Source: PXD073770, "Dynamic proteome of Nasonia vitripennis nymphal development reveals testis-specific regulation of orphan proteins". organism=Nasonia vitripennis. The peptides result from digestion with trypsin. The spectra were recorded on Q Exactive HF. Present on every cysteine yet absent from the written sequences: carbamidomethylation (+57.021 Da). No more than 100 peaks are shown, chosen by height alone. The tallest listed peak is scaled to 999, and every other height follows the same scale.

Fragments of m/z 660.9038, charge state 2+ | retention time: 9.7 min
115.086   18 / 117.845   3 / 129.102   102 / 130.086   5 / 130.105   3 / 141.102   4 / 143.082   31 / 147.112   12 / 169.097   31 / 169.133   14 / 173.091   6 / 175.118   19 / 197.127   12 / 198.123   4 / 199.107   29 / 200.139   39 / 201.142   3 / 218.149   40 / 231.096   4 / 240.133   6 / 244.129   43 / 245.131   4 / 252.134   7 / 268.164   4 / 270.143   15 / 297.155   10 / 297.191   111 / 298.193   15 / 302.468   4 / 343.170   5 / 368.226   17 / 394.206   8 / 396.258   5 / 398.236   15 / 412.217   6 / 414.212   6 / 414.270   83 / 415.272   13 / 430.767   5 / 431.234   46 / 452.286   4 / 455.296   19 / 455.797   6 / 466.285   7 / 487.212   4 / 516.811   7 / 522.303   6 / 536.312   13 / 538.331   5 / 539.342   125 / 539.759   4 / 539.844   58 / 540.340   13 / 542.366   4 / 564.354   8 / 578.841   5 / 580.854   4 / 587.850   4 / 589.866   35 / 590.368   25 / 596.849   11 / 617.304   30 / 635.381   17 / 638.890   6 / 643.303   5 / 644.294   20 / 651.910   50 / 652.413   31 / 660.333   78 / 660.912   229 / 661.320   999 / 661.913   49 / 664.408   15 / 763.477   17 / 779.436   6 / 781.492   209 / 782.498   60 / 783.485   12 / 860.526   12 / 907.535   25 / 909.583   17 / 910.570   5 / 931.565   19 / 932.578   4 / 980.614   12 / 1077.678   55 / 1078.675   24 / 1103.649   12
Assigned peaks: {"147.112": "y1", "218.149": "y2", "414.270": "y4", "542.366": "y5", "781.492": "y8", "909.583": "y9", "455.296": "y9^2", "980.614": "y10", "1077.678": "y11", "539.342": "y11^2", "589.866": "y12^2", "143.082": "b2", "244.129": "b3", "412.217": "b5", "779.436": "b9", "907.535": "b10", "1103.649": "b12", "587.850": "b13^2", "129.102": "y1-H2O", "130.086": "y1-NH3", "200.139": "y2-H2O", "396.258": "y4-H2O", "580.854": "y12-H2O^2", "394.206": "b5-H2O", "522.303": "b6-H2O", "578.841": "b13-H2O^2", "115.086": "a2", "141.102": "internal-PA-CO", "169.097": "internal-PA", "169.133": "internal-PV-CO", "173.091": "internal-AT", "197.127": "internal-PV", "199.107": "internal-TP", "240.133": "internal-PAA", "252.134": "internal-ATP-H2O", "268.164": "internal-PVA", "270.143": "internal-ATP", "297.191": "internal-PAK", "368.226": "internal-AKPA", "398.236": "internal-TPAK", "564.354": "internal-PAAKPV", "130.105": "y1-H2O iso1", "201.142": "y2-H2O iso1", "245.131": "b3 iso1", "298.193": "internal-PAK iso1", "415.272": "y4 iso1", "455.797": "y9^2 iso1", "539.844": "y11^2 iso1", "590.368": "y12^2 iso1", "782.498": "y8 iso1", "1078.675": "y11 iso1"}
Top hit: AATPAKPAAKPVAK
Posterior probability: 99%
Not ruled out: -
Modified residues: none; Elemental formula: C60H105N17O16; Theoretical neutral mass: 1319.7925 Da; Precursor error: +0.4 ppm; Share of listed intensity explained: 44%; Backbone bonds with an ion: 9 of 13; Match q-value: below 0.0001; Protein: Uncharacterized protein (100117990, A0A7M7HCH8); Species: Nasonia vitripennis